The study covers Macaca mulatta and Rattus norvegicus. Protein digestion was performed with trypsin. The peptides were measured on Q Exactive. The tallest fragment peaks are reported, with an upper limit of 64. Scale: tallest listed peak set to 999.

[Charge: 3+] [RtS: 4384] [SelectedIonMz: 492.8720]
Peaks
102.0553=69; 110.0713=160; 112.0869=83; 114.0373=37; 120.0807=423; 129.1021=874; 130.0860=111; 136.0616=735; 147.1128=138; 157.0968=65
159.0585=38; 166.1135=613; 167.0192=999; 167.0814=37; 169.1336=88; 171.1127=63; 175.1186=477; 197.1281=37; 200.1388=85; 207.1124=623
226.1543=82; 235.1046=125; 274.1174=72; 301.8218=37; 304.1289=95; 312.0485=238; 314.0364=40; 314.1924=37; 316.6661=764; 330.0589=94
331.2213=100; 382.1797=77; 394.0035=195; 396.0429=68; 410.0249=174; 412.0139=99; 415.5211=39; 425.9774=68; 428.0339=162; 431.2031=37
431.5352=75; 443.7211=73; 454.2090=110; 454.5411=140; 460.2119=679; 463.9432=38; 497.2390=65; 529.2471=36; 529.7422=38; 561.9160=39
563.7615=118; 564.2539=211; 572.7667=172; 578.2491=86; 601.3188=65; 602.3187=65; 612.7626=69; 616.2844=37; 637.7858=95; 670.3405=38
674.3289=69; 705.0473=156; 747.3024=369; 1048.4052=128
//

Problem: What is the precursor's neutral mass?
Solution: 1475.594 Da, from (m/z − 1.00728) × 3.

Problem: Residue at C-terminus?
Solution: Arginine, symbol R.

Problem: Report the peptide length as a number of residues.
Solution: 11 amino acid residues.

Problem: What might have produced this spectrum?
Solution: SFS(ph)GDRDWDRR, 98%

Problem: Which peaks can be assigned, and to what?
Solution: 175.1186: y1, 331.2213: y2, 166.1135: y2 2+, 316.6661: y4 2+, 235.1046: b2, 314.1924: y2-NH3, 443.7211: y6-NH3 2+, 529.2471: y8-H2O 2+, 529.7422: y8-NH3 2+, 572.7667: y9-H3PO4 2+, 304.1289: b3-H3PO4, 747.3024: b7-H3PO4, 1048.4052: b9-H3PO4, 207.1124: a2, 460.2119: p-H3PO4 3+, 112.0869: immonium R-NH3, 120.0807: immonium F

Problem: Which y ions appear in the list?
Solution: y1, y2 and y4.

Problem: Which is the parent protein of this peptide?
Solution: Paternally-expressed gene 3 protein (PEG3, A0A5F7ZR15, Macaca mulatta), residues 33 to 43.

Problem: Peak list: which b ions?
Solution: b2.

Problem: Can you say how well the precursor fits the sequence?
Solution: Calculated m/z 492.8720 implies an error of -0.1 ppm.